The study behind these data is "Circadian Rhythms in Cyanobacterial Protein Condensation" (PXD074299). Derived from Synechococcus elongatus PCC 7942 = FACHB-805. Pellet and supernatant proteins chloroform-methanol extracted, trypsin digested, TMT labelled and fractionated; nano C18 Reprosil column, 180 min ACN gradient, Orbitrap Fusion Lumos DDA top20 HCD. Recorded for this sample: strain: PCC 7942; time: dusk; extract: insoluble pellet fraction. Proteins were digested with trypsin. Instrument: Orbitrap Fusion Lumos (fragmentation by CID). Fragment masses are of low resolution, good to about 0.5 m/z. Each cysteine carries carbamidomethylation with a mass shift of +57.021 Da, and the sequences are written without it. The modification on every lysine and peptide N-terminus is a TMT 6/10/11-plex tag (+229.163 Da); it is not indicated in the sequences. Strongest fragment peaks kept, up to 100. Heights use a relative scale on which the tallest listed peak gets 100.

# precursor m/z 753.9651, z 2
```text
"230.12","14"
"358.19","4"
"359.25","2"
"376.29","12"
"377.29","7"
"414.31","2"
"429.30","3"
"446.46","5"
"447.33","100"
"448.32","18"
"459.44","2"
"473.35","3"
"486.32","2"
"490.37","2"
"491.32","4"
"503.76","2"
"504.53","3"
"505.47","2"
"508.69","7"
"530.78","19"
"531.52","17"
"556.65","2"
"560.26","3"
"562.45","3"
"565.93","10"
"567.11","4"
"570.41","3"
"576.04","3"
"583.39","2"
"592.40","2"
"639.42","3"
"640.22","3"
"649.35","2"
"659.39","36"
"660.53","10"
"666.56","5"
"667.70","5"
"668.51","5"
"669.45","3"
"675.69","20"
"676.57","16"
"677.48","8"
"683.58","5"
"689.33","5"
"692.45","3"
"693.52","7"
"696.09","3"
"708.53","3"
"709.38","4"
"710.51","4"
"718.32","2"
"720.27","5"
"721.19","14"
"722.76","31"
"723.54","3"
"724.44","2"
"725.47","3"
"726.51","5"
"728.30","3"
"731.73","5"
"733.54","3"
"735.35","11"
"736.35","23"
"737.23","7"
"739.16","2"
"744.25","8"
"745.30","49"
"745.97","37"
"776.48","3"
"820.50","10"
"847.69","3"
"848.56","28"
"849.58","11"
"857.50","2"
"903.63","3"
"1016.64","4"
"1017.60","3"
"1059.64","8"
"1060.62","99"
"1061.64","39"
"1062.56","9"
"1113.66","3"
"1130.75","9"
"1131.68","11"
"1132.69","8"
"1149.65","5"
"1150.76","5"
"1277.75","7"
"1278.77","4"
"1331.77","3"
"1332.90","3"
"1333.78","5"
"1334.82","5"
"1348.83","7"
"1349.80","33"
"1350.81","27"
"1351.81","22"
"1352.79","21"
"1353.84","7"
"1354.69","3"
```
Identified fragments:
ion	m/z
y1 +K	376.29
y2 +A	447.33
y3 +D	562.45
y4 +P	659.39
y5 +K	1016.64
y6 +N	1130.75
y6++	565.93
b1 +F	377.29
b2 +N	491.32
b3 +K	848.56
b5 +PD	1060.62
b5++	530.78
b6 +A	1131.68
y2-H2O	429.30
a3	820.50
prec-H2O++	745.30
y2 iso1	448.32
y4 iso1	660.53
b3 iso1	849.58
y5 iso1	1017.60
b5 iso1	1061.64
b6 iso1	1132.69
Possible sequences:
* FNKPDAK, 99%
Elemental formula: C61[13C]12H118N13[15N]3O17
Calculated monoisotopic mass: 1505.9174 Da
Precursor error: -1.2 ppm
Share of listed intensity explained: 48%
Order not fixed by the main ion series: none